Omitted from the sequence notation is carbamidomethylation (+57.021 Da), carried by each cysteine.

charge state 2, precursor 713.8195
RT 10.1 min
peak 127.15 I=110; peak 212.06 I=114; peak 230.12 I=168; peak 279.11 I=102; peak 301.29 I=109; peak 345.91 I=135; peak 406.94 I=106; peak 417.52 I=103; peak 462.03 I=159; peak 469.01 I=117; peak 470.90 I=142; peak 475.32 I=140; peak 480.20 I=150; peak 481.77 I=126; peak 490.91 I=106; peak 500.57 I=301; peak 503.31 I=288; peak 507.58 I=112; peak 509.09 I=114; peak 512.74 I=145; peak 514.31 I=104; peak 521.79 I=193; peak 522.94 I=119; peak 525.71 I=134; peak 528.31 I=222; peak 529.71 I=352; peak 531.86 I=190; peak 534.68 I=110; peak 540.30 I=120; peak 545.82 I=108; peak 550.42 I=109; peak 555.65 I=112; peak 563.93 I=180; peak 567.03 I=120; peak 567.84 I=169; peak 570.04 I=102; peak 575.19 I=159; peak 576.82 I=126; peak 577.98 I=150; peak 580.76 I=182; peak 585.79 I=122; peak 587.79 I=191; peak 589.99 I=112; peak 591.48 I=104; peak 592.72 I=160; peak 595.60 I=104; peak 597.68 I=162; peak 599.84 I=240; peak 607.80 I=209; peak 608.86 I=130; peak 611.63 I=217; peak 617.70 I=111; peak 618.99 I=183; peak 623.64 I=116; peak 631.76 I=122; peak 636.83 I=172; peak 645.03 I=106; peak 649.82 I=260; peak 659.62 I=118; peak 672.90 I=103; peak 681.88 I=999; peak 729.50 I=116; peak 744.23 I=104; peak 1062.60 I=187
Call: AGTAGEM(ox)QKGDAM(ox)K
Probability correct: 98%
Formula: C55H95N17O23S2
Monoisotopic mass: 1425.6228 Da
Precursor mass error: +1.1 ppm
Matched intensity: 14%
Cleavages seen: 6 of 13
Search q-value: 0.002
Protein: Lipoprotein (KEC54_19145, A0AAX3WDE1)
Protein positions: 43-56
Species: Methylorubrum extorquens
Neutral mass: 1425.624 Da
Stretches of unproven order: A1-G2, G5-E6, M7-G10, A12-K14
Fragment ions:
mz,ion
480.20,y4+
470.90,y8++
563.93,y10++
649.82,y12++
230.12,b3+
301.29,b4+
1062.60,b11+
212.06,b3-H2O+
744.23,b8-H2O+

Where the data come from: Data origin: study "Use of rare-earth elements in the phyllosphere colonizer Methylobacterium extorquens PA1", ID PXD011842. Sample organism: Methylorubrum extorquens PA1. Experimental condition: strain: PA1; material: bacterial cells. Protein digestion was performed with trypsin. Acquisition: HCD on Orbitrap Fusion. Fragments were measured at unit resolution, so match them within 0.5 m/z.